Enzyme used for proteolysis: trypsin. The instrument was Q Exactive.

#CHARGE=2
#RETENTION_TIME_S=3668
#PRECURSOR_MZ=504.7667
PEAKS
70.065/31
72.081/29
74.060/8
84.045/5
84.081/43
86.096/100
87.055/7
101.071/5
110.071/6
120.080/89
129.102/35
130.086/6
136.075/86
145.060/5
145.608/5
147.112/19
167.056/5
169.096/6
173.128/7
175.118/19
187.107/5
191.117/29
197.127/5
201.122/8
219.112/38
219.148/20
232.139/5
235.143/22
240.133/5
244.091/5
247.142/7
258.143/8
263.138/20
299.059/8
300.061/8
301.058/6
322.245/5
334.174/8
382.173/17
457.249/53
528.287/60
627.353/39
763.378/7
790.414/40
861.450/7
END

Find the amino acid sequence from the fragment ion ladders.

The precursor has m/z 504.7667 and charge 2+, which gives a neutral mass of 1007.519 Da.

The y-ion series, read from the C-terminus, with a start of 19.018 (water plus a proton):
y1 175.118: +156.100 = R
y(n) 457.249: +282.131 = a gap (residues unknown)
y(n) 528.287: +71.038 = A
y(n) 627.353: +99.066 = V
y(n) 790.414: +163.061 = Y
y(n) 861.450: +71.036 = A
From: last y ion; to: whole peptide (MH+); difference: 147.08 = F

b series | from N-terminus | start H+ (1.007):
b2 219.112: +218.105 = maybe A + F; order not shown
b3 382.173: +163.061 = Y

The steps fix FAYVA<gap 282.131>R, where a mass stands for residues that they leave open.

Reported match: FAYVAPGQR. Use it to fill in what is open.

PGQ accounts for the 282.131 gap (calc. 282.133).
Its calculated mass is 1007.519 Da, and the precursor gives 1007.519.

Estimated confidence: 99%
Labelled peaks: y1 (175.118), y4 (457.249), y5 (528.287), y6 (627.353), y7 (790.414), y8 (861.450), b2 (219.112), b3 (382.173), a2 (191.117), internal AP (169.096), internal YV-CO (235.143), internal YV (263.138), internal AYV (334.174), immonium P (70.065), immonium V (72.081), immonium Q-NH3 (84.045), immonium Q (101.071), immonium F (120.080), immonium Y (136.075)